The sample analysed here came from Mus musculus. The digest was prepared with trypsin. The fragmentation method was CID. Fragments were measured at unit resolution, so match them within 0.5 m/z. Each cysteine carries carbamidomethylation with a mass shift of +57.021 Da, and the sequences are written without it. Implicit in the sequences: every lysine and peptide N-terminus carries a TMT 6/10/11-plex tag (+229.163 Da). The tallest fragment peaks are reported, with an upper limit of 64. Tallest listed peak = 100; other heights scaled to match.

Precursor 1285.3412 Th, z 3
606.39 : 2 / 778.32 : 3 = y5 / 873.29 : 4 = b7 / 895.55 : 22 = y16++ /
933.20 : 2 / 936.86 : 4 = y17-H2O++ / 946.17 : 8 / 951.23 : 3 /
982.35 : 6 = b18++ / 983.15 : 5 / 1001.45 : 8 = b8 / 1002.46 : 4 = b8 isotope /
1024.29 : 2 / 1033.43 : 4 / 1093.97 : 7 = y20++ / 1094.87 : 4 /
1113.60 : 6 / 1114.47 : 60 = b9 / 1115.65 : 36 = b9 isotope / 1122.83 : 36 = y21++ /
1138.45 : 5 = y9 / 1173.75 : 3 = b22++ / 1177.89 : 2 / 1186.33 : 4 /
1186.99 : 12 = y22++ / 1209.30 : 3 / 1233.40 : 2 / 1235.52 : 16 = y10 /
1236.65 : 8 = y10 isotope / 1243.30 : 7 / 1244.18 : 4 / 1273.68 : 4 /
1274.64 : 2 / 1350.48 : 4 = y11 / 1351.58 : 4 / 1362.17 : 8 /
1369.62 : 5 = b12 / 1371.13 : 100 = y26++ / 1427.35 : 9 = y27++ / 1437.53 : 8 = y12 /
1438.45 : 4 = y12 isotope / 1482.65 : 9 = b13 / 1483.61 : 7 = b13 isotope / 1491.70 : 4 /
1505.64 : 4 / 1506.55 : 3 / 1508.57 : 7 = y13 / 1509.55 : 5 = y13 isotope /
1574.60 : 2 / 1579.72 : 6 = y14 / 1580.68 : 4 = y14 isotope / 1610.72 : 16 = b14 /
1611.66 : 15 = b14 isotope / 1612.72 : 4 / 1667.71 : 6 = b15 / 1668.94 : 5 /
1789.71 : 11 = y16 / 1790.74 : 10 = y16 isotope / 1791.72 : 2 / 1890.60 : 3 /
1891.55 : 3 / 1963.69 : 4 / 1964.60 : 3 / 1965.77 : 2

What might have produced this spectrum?
VSLGDTAQIPSALQGPQATPLAASDPSDSAATTEK - almost certain, 99%